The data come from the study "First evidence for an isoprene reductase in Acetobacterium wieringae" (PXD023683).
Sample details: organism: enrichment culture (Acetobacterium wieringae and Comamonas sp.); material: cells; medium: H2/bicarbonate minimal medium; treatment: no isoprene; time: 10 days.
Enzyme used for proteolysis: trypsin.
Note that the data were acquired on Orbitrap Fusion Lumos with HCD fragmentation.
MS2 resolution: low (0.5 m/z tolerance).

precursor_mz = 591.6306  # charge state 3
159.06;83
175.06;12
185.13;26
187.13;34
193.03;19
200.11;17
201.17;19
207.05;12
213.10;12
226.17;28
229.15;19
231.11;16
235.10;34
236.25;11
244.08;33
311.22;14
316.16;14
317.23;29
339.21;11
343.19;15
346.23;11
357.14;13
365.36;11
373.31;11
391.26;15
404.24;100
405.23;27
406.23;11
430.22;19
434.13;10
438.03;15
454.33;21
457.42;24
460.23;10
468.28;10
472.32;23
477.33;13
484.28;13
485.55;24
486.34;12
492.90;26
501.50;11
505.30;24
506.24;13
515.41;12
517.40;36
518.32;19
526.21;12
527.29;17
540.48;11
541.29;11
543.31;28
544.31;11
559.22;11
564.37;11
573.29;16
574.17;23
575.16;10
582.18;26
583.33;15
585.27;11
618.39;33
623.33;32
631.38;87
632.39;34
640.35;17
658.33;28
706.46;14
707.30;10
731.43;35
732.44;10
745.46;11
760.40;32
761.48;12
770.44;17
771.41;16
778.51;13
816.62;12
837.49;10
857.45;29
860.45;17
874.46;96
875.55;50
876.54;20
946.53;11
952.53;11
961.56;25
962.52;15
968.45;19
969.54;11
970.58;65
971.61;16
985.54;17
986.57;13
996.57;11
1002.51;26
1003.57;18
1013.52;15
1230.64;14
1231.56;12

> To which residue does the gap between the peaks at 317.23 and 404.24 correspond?
The two peaks differ by 87.01; this matches serine (S), residue mass 87.03.

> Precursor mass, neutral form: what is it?
Neutral mass: 1771.870 Da; formula: (m/z − 1.00728) × 3.

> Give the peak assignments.
y_1 (175.06); y_3 (317.23); y_4 (404.24); y_5 (517.40); y_6 (631.38); y_7 (760.40); y_8 (874.46); y_8++ (438.03); y_9 (1002.51); y_11 (1230.64); b_2 (187.13); b_3 (316.16); b_4 (430.22); b_5 (543.31); b_6 (658.33); b_9 (1013.52); y_2-NH3 (229.15); b_6-H2O (640.35); a_2 or y_3++ (159.06); y_4 13C (405.23); b_5 13C (544.31); y_6 13C (632.39); y_7 13C (761.48); y_8 13C (875.55); y_9 13C (1003.57); y_11 13C (1231.56)

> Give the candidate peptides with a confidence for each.
  SVENIDIQNENLSAAR: near certain, 99%

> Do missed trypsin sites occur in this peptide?
None present.

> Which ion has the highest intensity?
m/z 404.24 is identified as y_4, representing the last 4 residues (SAAR), charge 1+.